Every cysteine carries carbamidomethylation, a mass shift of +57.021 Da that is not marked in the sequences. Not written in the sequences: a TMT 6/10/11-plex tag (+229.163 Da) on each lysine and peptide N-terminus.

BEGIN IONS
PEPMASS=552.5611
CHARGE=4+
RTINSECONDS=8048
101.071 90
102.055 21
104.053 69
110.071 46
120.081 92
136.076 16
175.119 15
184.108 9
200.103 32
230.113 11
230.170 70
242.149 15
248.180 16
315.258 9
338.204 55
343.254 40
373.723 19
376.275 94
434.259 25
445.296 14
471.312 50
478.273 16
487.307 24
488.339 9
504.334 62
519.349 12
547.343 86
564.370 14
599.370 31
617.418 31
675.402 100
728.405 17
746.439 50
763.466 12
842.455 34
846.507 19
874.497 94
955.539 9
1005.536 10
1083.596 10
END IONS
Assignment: LQQENLQMFTQLQK - confident
Modified residues: only the fixed ones | Monoisotopic mass: 2206.2186 Da | Mass error: -1.5 ppm | Bonds covered: 9 of 13 | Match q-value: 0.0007
Identified fragments: y1 at 376.275; immonium F at 120.081; immonium Q at 101.071; intact tag at 230.170; immonium M at 104.053; y2 at 504.334; b2 at 471.312; b1 at 343.254; b5 at 842.455; y3 at 617.418; b3 at 599.370; y2-17 at 487.307; immonium E at 102.055; b7 at 1083.596; b6 at 955.539; a1 at 315.258

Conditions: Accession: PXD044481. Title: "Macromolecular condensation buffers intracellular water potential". In terms of species, the sample is from Mus musculus. Recorded for this sample: material: primary lung fibroblasts; tmt channels: control, hypoosmotic, hyperosmotic, low temperature, high temperature (duplicates) mixed in one run. Peptides were produced with trypsin as the protease. For these measurements the instrument was Q Exactive and fragmentation was done by HCD.